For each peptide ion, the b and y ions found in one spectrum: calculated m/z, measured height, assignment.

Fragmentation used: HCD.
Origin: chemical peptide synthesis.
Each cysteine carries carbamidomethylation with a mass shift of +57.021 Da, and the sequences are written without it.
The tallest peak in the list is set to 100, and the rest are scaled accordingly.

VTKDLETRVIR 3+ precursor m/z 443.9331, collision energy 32
175.119 13 y1
201.123 9 b2
288.203 2 y2
322.714 31 y5^2+
387.271 2 y3
443.777 54 y7^2+
501.291 78 y8^2+
557.329 5 b5
565.338 86 y9^2+
615.862 100 y10^2+
644.420 2 y5

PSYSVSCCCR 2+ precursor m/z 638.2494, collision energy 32
175.119 8 y1
185.092 46 b2
335.150 1 y2
348.155 12 b3
435.187 14 b4
495.180 9 y3
655.211 20 y4
742.243 100 y5
841.311 44 y6
928.343 90 y7
1091.407 68 y8
1178.439 84 y9

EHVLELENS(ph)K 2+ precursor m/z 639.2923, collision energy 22
147.113 8 y1
267.109 100 b2
314.111 6 y2
366.177 81 b3
428.154 9 y3
479.261 18 b4
557.197 13 y4
574.771 24 y9^2+
608.304 21 b5
670.281 38 y5
721.388 13 b6
799.323 26 y6
850.430 10 b7
912.407 88 y7
964.473 5 b8
1011.476 85 y8

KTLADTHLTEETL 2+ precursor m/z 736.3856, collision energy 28
132.102 11 y1
230.150 12 b2
233.150 39 y2
343.234 6 b3
362.192 7 y3
384.206 7 b7^2+
414.271 5 b4
440.748 6 b8^2+
491.272 13 b9^2+
529.298 15 b5
555.793 29 b10^2+
592.282 7 y5
620.314 100 b11^2+
630.346 6 b6
670.838 79 b12^2+
705.367 5 y6
767.405 16 b7
842.425 6 y7
880.489 26 b8
943.473 7 y8
981.536 13 b9
1058.500 4 y9
1110.579 11 b10
1129.537 7 y10
1239.622 13 b11
1242.621 9 y11
1340.669 1 b12
1343.669 8 y12

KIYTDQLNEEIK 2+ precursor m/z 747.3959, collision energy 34
147.113 52 y1
242.186 36 b2
260.197 48 y2
389.239 15 y3
405.250 15 b3
506.297 6 b4
518.282 21 y4
553.280 6 b9^2+
617.801 3 b10^2+
632.325 42 y5
745.409 27 y6
749.383 12 b6
862.467 12 b7
873.468 27 y7
988.495 33 y8
1089.542 52 y9
1105.552 12 b9
1234.595 27 b10
1252.606 100 y10
1347.679 6 b11
1365.690 24 y11

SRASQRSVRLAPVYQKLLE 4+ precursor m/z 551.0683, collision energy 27
148.060 36 y1
261.145 60 y2
343.688 4 b6^2+
404.902 8 b11^3+
470.276 8 b13^3+
524.630 20 b14^3+
567.317 44 b15^3+
610.015 100 b16^3+
647.710 76 b17^3+
653.378 4 y17^3+
685.404 16 b18^3+

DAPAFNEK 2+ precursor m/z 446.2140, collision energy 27
147.113 1 y1
187.071 7 b2
353.182 100 y6^2+
390.198 2 y3
537.267 10 y4
608.304 16 y5
705.357 24 y6

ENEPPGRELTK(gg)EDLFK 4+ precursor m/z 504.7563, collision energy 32
147.113 30 y1
204.136 4 y3^2+
244.093 13 b2
294.181 26 y2
407.265 17 y3
447.240 6 y6^2+
464.921 3 y10^3+
497.764 4 y7^2+
516.279 48 y12^3+
522.292 19 y4
548.630 69 y13^3+
554.306 3 y8^2+
618.827 5 y9^2+
651.335 20 y5
696.878 5 y10^2+
725.388 14 y11^2+
773.915 100 y12^2+
822.441 10 y13^2+
893.473 6 y6

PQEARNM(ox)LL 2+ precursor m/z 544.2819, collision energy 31
132.102 11 y1
226.119 77 b2
245.186 5 y2
348.675 12 b6^2+
355.161 15 b3
422.193 97 b7^2+
478.735 25 b8^2+
495.755 5 y8^2+
582.299 7 b5
662.365 10 y5
696.342 6 b6
733.403 28 y6
843.378 17 b7
862.445 100 y7
956.462 10 b8
990.504 69 y8

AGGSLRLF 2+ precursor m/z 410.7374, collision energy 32
129.066 24 b2
166.086 8 y1
186.087 6 b3
279.170 3 y2
318.197 2 y5^2+
435.271 17 y3
542.305 5 b6
548.355 24 y4
635.388 24 y5
692.409 55 y6
749.430 100 y7

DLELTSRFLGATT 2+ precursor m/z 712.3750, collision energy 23
120.066 12 y1
221.113 100 y2
229.118 31 b2
292.150 7 y3
349.172 24 y4
358.161 59 b3
408.217 2 b7^2+
462.256 14 y5
471.245 22 b4
481.751 1 b8^2+
533.798 3 y10^2+
538.293 7 b9^2+
566.803 24 b10^2+
572.293 14 b5
598.320 8 y11^2+
602.322 47 b11^2+
609.324 7 y6
652.846 63 b12^2+
659.325 4 b6
765.425 8 y7
815.426 17 b7
852.457 26 y8
953.505 47 y9
962.494 21 b8
1066.589 22 y10
1075.578 88 b9
1132.600 20 b10
1195.632 8 y11
1203.637 69 b11
1304.684 5 b12

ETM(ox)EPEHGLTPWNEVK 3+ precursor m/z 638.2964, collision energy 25
147.113 5 y1
231.098 5 b2
246.181 7 y2
378.133 2 b3
386.703 46 y6^2+
437.227 11 y7^2+
489.267 2 y4
590.809 13 y10^2+
655.330 3 y11^2+
675.346 7 y5
703.857 100 y12^2+
768.378 24 y13^2+
772.399 67 y6
841.896 25 y14^2+
873.446 16 y7
892.420 3 y15^2+
1043.552 6 y9
1141.483 1 b10

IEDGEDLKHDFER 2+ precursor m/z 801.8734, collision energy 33
175.119 30 y1
243.134 23 b2
304.162 6 y2
358.161 12 b3
415.182 8 b4
416.209 5 y6^2+
451.230 52 y3
472.751 13 y7^2+
544.225 4 b5
566.257 37 y4
594.786 5 y9^2+
623.297 69 y10^2+
659.252 18 b6
680.810 59 y11^2+
703.316 100 y5
745.331 44 y12^2+
772.336 5 b7
831.411 50 y6
900.431 3 b8
944.495 37 y7
1059.522 28 y8
1152.517 9 b10
1188.564 6 y9
1245.586 16 y10
1299.585 1 b11
1360.613 32 y11
1428.628 4 b12
1489.655 6 y12

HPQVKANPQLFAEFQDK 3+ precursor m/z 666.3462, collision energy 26
147.113 11 y1
235.119 39 b2
262.140 21 y2
363.178 2 b3
388.214 6 b7^2+
390.198 8 y3
436.741 16 b8^2+
442.711 4 y7^2+
462.246 7 b4
499.253 2 y8^2+
500.770 40 b9^2+
537.267 25 y4
557.312 51 b10^2+
563.282 2 y9^2+
611.809 77 y10^2+
630.846 15 b11^2+
668.830 2 y11^2+
730.886 18 b13^2+
737.346 52 y6
768.396 4 y13^2+
775.421 33 b7
804.420 6 b14^2+
817.930 9 y14^2+
868.449 7 b15^2+
881.960 16 y15^2+
884.415 100 y7
925.963 9 b16^2+
930.486 73 y16^2+
997.499 54 y8
1113.616 2 b10
1125.557 5 y9
1222.610 10 y10
1407.690 2 y12